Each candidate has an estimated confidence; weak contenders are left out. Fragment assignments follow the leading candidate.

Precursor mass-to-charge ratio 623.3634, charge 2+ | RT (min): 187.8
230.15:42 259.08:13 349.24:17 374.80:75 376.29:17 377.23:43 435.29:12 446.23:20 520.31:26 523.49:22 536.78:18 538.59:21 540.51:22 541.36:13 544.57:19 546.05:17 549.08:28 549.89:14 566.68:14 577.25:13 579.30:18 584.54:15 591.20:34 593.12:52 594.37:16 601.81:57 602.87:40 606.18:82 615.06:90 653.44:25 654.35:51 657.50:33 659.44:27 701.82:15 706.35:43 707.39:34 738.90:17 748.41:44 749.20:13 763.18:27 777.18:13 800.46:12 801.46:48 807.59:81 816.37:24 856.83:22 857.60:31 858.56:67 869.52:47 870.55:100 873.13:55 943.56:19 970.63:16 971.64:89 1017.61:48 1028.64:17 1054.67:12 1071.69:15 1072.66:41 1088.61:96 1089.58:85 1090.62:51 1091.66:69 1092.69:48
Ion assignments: 259.08: y2-NH3+ | 349.24: a1+ | 377.23: b1+ | 435.29: y7++ | 446.23: y4+ | 540.51: b2+ | 593.12: y5+ | 653.44: b3+ | 706.35: y6+ | 800.46: b4+ | 857.60: b5+ | 869.52: y7+ | 970.63: b6+ | 1071.69: b7+
Rank 1: (tmt)-FYLFGLTR
ID confidence: good
Elemental formula: C59[13C]4H93N12[15N]O13
Bonds covered: 7 of 7
Species: Homo sapiens
Stretches of unproven order: none

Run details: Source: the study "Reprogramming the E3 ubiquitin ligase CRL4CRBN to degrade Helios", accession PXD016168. The sample under study is from Homo sapiens. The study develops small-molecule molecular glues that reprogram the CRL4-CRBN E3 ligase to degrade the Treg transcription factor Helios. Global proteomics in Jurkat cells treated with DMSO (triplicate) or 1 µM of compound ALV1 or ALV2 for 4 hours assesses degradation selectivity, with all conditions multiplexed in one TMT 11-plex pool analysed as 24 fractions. Sample conditions: run type: fraction series; strain: Jurkat; material: cells; health: T-cell acute lymphoblastic leukemia cell line; time: 4 hours; tmt channels: vehicle (DMSO) x3, ALV1 1 µM, ALV2 1 µM; fraction: 22. Peptides were produced with trypsin as the protease. Precursors were fragmented using CID; instrument: Orbitrap Fusion Lumos. Fragment masses are of low resolution, good to about 0.5 m/z.